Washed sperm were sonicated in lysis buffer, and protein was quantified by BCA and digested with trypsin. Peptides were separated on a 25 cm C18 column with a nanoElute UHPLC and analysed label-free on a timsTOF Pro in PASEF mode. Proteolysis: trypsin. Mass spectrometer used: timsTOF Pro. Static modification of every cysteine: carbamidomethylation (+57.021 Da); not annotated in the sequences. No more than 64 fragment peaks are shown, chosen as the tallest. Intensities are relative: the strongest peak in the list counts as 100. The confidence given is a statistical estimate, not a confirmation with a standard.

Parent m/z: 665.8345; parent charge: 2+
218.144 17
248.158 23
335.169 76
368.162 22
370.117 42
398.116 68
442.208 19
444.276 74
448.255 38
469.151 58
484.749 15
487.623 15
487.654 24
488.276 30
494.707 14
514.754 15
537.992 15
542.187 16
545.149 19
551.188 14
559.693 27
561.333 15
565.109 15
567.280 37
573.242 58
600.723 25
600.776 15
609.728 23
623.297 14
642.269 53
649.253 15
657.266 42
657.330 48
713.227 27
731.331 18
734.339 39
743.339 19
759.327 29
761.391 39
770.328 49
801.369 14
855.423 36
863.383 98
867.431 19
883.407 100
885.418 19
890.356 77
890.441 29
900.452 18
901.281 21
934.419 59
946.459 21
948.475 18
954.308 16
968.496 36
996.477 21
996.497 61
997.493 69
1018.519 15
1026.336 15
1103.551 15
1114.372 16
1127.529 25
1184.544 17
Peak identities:
335.169 y3 +MGK
448.255 y4 +L
561.333 y5 +I
946.459 y8 +PCQ
642.269 b5
770.328 b6 +Q
883.407 b7 +I
442.208 b7++
996.497 b8 +L
1127.529 b9 +M
1184.544 b10 +G
368.162 b3-NH3
968.496 a8
657.330 p-NH3++
997.493 b8 isotope
Proposed peptides:
1) NNRPCQILMGK: 99%
Monoisotopic mass: 1329.6646 Da; Precursor error: -7.6 ppm; Explained intensity: 32%; Cleavages seen: 7 of 10; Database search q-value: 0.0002; Order taken from the database: N1-R3, P4-C5